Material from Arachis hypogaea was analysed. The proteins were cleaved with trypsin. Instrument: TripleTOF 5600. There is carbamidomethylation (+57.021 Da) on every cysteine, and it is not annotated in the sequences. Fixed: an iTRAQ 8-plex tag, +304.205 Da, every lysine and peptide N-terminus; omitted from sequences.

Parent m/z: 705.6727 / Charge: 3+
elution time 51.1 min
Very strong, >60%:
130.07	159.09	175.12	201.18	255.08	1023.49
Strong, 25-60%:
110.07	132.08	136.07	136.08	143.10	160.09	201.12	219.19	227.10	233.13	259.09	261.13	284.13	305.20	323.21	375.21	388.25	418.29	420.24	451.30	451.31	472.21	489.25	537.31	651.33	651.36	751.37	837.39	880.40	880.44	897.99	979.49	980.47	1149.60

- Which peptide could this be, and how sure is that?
  TMNWEGIVEYVNAER, firm, 99%

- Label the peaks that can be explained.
  immonium W	159.09
b6	1023.49
y1	175.12
y8	979.49
y4	489.25
y10	1149.60
y7	880.40
b3	651.33
y6	751.37
b2	537.31
y4-NH3	472.21
y3	375.21